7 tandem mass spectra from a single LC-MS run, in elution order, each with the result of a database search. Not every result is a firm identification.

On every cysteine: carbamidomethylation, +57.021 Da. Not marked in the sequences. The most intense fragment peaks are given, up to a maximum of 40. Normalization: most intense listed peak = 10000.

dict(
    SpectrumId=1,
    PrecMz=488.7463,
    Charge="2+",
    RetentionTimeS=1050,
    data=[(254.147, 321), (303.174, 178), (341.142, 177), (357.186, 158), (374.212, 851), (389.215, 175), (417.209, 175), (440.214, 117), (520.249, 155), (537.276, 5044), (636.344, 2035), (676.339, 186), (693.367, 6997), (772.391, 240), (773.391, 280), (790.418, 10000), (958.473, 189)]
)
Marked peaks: 303.17: y2 +QR, 374.21: y3 +A, 537.28: y4 +Y, 636.34: y5 +V, 693.37: y6 +G, 790.42: y7 +P, 341.14: b4, 440.21: b5 +V, 357.19: y3-NH3, 520.25: y4-NH3, 676.34: y6-NH3, 773.39: y7-NH3, 254.15: internal PGV, 417.21: internal PGVY
Call: DAPGVYAQR, probability 99%

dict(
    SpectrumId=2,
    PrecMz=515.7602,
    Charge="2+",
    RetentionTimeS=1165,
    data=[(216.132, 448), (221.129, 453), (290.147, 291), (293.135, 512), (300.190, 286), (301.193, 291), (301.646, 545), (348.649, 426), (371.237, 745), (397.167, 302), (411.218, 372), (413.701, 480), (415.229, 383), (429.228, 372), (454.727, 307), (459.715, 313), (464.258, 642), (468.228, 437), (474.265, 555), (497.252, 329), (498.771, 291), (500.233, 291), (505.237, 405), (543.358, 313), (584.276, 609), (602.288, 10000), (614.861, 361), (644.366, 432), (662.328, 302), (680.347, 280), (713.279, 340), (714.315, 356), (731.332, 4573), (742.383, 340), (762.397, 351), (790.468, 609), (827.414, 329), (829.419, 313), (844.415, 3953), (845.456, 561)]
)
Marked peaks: 290.15: y2 +DR, 505.24: y4 +TN, 602.29: y5 +P, 301.65: y5²⁺, 731.33: y6 +E, 844.42: y7 +L, 300.19: b3 +SVL, 429.23: b4 +E, 584.28: y5-H2O, 293.14: y5-NH3²⁺, 714.32: y6-NH3, 413.70: y7-H2O²⁺, 411.22: b4-H2O
Call: SVLEPTNDR, probability 99%

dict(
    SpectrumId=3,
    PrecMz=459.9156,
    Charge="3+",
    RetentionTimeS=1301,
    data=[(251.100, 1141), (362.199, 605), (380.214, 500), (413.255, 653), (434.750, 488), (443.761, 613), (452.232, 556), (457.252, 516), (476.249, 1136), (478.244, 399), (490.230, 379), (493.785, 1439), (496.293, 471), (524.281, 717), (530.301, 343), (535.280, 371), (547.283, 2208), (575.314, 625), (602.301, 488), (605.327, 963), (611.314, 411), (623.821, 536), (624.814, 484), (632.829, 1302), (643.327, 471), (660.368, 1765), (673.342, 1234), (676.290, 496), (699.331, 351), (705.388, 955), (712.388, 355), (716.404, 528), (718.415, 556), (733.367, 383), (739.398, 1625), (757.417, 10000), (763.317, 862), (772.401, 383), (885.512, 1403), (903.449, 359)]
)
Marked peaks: 362.20: y3 +QSK, 476.25: y4 +N, 547.28: y5 +A, 660.37: y6 +L, 757.42: y7 +P, 885.51: y8 +K, 493.79: y9²⁺ +T, 575.31: y10²⁺ +Y, 632.83: y11²⁺ +D, 739.40: y7-H2O, 434.75: y8-NH3²⁺, 623.82: y11-H2O²⁺, 524.28: internal PLANQ, 611.31: internal PLANQS
Call: LDYTKPLANQSK, probability 99%

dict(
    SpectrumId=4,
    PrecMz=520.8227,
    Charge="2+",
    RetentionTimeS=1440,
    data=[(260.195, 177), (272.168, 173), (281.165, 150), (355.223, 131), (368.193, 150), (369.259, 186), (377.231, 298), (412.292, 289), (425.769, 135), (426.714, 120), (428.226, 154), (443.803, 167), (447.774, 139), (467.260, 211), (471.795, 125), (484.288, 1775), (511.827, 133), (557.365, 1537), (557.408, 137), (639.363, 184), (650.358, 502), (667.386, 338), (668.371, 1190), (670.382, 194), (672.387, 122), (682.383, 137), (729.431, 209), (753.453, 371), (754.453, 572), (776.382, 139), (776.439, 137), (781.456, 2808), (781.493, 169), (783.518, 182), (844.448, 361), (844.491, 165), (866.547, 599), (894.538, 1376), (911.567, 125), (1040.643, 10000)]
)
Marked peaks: 260.20: y2 +IK, 557.37: y5 +PSL, 672.39: y6 +D, 369.26: b3 +VLR, 484.29: b4 +D, 668.37: b6 +PS, 781.46: b7 +L, 894.54: b8 +I, 447.77: b8²⁺, 467.26: b4-NH3, 650.36: b6-H2O, 866.55: a8, 511.83: precursor-H2O²⁺, 1040.64: precursor
Call: VLRDPSLIK, probability 99%

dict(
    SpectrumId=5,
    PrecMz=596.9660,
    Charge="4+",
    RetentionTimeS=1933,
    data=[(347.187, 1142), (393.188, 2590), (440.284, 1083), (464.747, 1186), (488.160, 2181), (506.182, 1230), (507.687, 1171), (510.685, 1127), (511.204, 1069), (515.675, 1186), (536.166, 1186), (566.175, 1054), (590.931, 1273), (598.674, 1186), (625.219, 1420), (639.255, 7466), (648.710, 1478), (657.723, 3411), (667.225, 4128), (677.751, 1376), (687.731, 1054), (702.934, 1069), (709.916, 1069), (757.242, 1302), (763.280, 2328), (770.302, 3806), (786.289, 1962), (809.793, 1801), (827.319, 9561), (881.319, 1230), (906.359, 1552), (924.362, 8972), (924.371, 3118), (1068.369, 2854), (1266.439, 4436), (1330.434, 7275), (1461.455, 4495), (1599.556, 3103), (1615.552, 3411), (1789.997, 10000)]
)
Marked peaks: 393.19: y3 +SMR, 639.26: y5 +DM, 770.30: y6 +M, 827.32: y7 +G, 924.37: y8 +P, 506.18: b9²⁺, 1068.37: b10 +G, 657.72: b12²⁺ +MD, 1461.46: b13 +M[Oxidation], 1615.55: b15 +PG, 906.36: y8-H2O, 881.32: y15-H2O²⁺, 648.71: b12-H2O²⁺
Call: DMGMGNMHHGMDM[Oxidation]PGMDMSMR, probability 65%; alternatively DMGMGNMHHGM[Oxidation]DMPGMDMSMR, probability 10%

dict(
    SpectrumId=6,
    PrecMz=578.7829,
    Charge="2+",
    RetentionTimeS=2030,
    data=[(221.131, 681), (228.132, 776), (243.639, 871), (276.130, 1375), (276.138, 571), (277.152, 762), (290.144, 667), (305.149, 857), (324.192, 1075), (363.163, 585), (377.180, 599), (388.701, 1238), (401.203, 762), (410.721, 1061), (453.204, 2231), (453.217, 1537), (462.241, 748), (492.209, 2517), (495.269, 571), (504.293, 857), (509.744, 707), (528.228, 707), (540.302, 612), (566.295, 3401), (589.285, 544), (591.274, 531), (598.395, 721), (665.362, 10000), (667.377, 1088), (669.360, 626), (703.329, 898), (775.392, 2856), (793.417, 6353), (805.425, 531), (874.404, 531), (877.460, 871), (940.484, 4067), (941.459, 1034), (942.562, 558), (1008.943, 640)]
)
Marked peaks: 290.14: y2 +DR, 453.20: y3 +Y, 566.30: y4 +L, 665.36: y5 +V, 793.42: y6 +Q, 940.48: y7 +F, 492.21: b4, 591.27: b5 +V, 775.39: y6-H2O, 388.70: y6-NH3²⁺, 462.24: y7-NH3²⁺, 228.13: internal QV, 277.15: internal LY, 377.18: internal TFQ
Call: DTFQVLYDR, probability 99%

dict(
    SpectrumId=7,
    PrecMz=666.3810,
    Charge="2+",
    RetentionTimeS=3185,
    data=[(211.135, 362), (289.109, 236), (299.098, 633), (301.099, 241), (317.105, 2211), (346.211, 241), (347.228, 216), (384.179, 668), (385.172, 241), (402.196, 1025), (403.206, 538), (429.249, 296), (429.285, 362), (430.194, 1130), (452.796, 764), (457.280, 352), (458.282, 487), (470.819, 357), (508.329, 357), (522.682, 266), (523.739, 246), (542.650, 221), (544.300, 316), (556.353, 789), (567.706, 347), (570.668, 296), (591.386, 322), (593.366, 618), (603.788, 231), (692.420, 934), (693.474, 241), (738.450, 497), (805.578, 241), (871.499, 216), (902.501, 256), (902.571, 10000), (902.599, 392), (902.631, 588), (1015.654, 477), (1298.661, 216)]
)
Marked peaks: 347.23: y3 +SIK, 593.37: y5 +VF, 902.57: y8 +PIV, 1015.65: y9 +I, 508.33: y9²⁺, 317.11: b3 +DSN, 430.19: b4 +I, 556.35: y10-H2O²⁺, 299.10: b3-H2O, 402.20: a4, 346.21: internal VVF
Call: DSNIPIVVFSIK, probability 90%

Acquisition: Sample from Caulobacter vibrioides NA1000. Recorded for this sample: strain: NA1000; medium: PYE. The proteins were cleaved with trypsin. Instrument for these spectra: timsTOF Pro.